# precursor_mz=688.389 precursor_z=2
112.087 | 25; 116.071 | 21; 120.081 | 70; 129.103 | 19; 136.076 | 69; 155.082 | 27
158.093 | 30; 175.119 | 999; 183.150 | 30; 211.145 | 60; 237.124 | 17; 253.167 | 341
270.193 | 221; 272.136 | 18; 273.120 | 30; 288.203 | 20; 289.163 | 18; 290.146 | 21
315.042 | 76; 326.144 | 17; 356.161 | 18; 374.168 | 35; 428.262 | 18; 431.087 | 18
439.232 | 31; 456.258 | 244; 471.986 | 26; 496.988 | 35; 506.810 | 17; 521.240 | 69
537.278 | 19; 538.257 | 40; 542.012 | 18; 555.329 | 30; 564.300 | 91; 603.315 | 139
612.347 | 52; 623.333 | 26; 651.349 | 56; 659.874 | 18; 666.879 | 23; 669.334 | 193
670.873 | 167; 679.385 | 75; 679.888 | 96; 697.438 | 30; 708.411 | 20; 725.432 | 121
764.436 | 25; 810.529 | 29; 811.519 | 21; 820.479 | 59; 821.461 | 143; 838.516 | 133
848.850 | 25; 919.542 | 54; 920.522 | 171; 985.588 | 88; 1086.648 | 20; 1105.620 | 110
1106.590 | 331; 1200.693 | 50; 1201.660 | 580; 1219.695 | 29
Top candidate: LRGEVGLLFTN(+0.98)R (confident)
Elemental formula: C61H102N18O18
Theoretical neutral mass: 1374.7619 Da
Bond coverage: 9 of 11
Source protein: mRNA turnover protein 4 homolog (MRTO4, Q9UKD2)
Precursor neutral mass: 1374.763 Da
Fragment matches:
y1	175.119
b11	1201.660
b2-17	253.167
y10	1106.590
b4	456.258
b2	270.193
y8	920.522
y7	821.461
b8	838.516
b7	725.432
prec-17^2	679.888
b9	985.588
prec-18^2	679.385
imm(F)	120.081
y4-17	521.240
y5	651.349
b6	612.347
y4	538.257
y3-17	374.168
b4-17	439.232
y2-17	273.120
a7	697.438
b5	555.329
y1-17	158.093
y11-17^2	623.333
y6	764.436
imm(R-17)	112.087
y2	290.146
b10	1086.648
b7-17	708.411
a4	428.262
y2-18	272.136

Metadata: The sample was prepared from Homo sapiens. Digestion enzyme: trypsin. Which fragmentation method? HCD.